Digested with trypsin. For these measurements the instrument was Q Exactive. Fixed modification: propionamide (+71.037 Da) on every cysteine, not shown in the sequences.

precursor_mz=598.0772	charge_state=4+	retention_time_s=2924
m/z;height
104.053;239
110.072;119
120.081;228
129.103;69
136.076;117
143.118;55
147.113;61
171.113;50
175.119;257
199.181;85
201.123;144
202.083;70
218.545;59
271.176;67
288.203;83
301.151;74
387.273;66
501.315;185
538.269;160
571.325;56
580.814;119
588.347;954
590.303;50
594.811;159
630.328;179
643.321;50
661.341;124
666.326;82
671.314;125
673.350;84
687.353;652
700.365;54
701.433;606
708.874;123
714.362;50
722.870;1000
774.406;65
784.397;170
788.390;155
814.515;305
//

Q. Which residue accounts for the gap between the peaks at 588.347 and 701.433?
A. The residue mass of leucine or isoleucine (L/I) is 113.084, which matches the gap of 113.086.

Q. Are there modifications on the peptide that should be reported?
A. No reportable modification.

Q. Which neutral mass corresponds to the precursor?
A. Evaluating 4 × (m/z − 1.00728) gives 2388.280 Da.

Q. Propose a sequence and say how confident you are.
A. LGSEFHIPHGLANAMLISNVIR (99%)

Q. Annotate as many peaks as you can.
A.
- 722.870: b14^2+
- 588.347: y5
- 687.353: b13^2+
- 701.433: y6
- 814.515: y7
- 175.119: y1
- 104.053: imm M
- 120.081: imm F
- 501.315: y4
- 630.328: b12^2+
- 784.397: b7
- 538.269: b10^2+
- 594.811: b11^2+
- 788.390: b15^2+
- 201.123: internal IS
- 671.314: b6
- 110.072: imm H
- 288.203: y2
- 301.151: internal SNV
- 202.083: internal SN
- 271.176: y2-NH3
- 387.273: y3
- 571.325: y5-NH3
- 143.118: a2
- 590.303: internal PHGLAN
- 171.113: b2
- 643.321: a6
- 714.362: b14-NH3^2+

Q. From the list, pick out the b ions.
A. b2, b6, b7, b10, b11, b12, b13, b14 and b15.

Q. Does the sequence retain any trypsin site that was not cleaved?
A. The peptide contains none.

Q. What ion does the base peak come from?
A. At m/z 722.870: b14^2+, corresponding to the first 14 residues (LGSEFHIPHGLANA), charge 2+.